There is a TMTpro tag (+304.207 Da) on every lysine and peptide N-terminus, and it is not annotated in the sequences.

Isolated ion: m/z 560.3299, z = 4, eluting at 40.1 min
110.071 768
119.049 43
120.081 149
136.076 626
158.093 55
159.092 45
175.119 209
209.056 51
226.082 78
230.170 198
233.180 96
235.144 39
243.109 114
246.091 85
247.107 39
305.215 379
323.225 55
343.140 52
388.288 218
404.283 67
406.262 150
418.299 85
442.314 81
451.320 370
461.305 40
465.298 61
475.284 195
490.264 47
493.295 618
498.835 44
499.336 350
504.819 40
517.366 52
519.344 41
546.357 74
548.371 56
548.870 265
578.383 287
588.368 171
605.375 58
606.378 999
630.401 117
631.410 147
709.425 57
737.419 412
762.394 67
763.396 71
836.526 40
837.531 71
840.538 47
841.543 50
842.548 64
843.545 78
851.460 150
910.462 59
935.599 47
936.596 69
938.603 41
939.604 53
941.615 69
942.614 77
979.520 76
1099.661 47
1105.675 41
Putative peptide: TSLMNQYVNKK (prob. 0.99)
Modifications: only the fixed ones
Intensity explained: 59%
Stretches of unproven order: none
Identified fragments:
ion	m/z
immonium Y	136.076
NQ internal	243.109
MN internal	246.091
whole tag	305.215
b(1)	406.262
y(2) 2+	442.314
y(1)	451.320
a(2)	465.298
b(2)-H2O	475.284
b(2)	493.295
y(3) 2+	499.336
y(4) 2+	548.870
a(3)	578.383
b(3)-H2O	588.368
b(3)	606.378
y(5) 2+	630.401
a(4)	709.425
b(4)	737.419
b(5)	851.460
b(6)	979.520

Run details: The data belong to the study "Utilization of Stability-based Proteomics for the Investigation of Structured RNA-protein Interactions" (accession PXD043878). The biological material was derived from Homo sapiens. Sample details: strain: LNCaP; material: nuclear lysate. Proteolysis was carried out with trypsin. Acquisition details: instrument Orbitrap Exploris 480, fragmentation HCD.